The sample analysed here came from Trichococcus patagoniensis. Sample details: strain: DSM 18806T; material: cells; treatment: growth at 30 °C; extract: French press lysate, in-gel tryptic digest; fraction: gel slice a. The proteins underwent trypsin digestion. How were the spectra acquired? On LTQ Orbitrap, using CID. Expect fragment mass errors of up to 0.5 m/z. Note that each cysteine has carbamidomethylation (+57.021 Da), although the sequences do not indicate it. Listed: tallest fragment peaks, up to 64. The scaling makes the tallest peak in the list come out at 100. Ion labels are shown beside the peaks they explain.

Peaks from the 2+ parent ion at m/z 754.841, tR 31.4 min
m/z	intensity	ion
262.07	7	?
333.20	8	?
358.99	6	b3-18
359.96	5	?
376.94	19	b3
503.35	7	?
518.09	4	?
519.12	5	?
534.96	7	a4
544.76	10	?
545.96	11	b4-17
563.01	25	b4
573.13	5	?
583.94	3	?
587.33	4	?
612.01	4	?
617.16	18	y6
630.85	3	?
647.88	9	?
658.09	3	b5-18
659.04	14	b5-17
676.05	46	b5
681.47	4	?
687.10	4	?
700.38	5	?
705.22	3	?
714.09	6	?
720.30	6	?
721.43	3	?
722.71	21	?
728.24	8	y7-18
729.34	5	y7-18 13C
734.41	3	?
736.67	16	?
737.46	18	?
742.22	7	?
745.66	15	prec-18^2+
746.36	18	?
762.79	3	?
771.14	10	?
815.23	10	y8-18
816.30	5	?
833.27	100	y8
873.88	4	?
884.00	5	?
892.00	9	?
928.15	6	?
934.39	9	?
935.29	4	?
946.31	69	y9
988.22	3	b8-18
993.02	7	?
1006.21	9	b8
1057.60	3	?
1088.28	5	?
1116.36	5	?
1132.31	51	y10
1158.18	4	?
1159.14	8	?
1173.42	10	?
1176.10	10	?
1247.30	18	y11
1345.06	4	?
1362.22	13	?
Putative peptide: M[Oxidation]NDWLSENGLGEK
Conf.: 99%
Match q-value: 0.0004; From protein: Leucine--tRNA ligase (leuS, A0A2T5IKM5); Protein positions: 394-406; Taxon: Trichococcus patagoniensis; Observed mass: 1507.667 Da; Residues whose order the peaks leave open: M1-N2, S6-E7, G9-K13